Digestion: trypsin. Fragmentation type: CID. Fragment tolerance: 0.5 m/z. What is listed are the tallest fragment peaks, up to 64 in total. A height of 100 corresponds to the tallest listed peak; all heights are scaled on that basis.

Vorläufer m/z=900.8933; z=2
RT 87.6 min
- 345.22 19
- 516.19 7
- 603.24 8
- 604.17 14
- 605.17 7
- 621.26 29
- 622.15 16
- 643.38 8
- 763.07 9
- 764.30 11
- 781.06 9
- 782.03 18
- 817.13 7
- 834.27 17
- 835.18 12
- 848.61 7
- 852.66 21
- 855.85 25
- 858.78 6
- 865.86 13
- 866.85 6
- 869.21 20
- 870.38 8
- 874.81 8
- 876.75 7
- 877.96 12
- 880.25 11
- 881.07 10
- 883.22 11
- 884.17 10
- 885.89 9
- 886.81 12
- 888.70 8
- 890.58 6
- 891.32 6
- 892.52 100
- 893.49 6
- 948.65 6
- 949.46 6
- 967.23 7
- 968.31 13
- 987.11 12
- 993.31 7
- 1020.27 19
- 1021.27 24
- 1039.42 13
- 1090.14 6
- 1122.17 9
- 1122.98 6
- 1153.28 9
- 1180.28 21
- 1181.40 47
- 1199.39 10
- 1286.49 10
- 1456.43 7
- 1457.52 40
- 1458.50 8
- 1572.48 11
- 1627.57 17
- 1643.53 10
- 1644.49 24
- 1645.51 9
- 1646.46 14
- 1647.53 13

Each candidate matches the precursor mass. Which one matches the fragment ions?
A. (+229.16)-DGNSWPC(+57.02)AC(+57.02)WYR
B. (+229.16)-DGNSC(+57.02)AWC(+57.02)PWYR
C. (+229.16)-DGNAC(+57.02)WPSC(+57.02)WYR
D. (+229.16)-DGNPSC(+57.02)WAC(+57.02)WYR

It is B, (+229.16)-DGNSC(+57.02)AWC(+57.02)PWYR.

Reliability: 0.99
Peaks accounted for:
1181.40 y8-NH3
621.26 y4
1021.27 y7-NH3
1180.28 b8
345.22 b1
1020.27 b7
834.27 b6
622.15 y4 M+1
604.17 y4-NH3
764.30 y5-NH3
781.06 y5
763.07 b5
643.38 y9^2+
605.17 y4-NH3 M+1
967.23 y6
817.13 b6-NH3
516.19 b3
1456.43 y11